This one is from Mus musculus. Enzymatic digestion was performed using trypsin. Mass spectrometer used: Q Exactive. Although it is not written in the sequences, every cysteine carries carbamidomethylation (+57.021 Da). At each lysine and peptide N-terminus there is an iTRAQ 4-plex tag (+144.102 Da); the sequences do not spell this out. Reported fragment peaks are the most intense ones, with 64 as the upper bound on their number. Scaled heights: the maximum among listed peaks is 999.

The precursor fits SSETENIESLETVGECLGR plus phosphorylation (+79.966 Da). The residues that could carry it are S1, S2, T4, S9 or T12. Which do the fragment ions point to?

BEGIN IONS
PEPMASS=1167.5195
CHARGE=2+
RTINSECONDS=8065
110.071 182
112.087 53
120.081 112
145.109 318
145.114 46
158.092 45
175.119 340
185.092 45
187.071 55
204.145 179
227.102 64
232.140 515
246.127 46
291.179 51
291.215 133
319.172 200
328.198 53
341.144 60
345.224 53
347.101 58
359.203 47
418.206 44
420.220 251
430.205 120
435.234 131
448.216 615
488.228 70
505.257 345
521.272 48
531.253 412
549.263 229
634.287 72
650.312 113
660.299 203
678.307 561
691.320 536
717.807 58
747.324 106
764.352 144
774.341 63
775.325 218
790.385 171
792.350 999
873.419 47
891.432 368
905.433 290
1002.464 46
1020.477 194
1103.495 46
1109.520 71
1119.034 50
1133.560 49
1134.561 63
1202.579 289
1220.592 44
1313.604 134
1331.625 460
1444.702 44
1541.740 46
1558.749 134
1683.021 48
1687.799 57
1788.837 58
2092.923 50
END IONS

The position is S9, as in SSETENIES[Phospho]LETVGECLGR. Take y8 at 891.432, y9 at 1020.477 and y10 at 1133.560: this evidence fits S9 and not T12. Ion evidence (b5 at 678.307, b6 at 792.350 and b7 at 905.433) fits S9, not T4. A fit to b3 at 448.216, b5 at 678.307 and b6 at 792.350 is obtained with S9 and not with S2.

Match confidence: near certain
Peak labels:
112.087  Imm-R-NH3
145.109  whole tag
158.092  y1-NH3
175.119  y1
187.071  GE internal
204.145  a1
232.140  b1
291.179  a2
319.172  b2
328.198  y3-NH3
345.224  y3
347.101  GEC internal
420.220  a3
430.205  b3-H2O
448.216  b3
488.228  y4-NH3
505.257  y4
521.272  a4
531.253  b4-H2O
549.263  b4
650.312  a5
660.299  b5-H2O
678.307  b5
691.320  y6
764.352  a6
774.341  b6-H2O
775.325  b6-NH3
790.385  y7
792.350  b6
873.419  y8-H2O
891.432  y8
905.433  b7
1002.464  y9-H2O
1020.477  y9
1103.495  b9-H3PO4
1133.560  y10
1134.561  y10 13C
1202.579  y11-H3PO4
1331.625  y12-H3PO4
1444.702  y13-H3PO4
1558.749  y14-H3PO4
1687.799  y15-H3PO4
1788.837  y16-H3PO4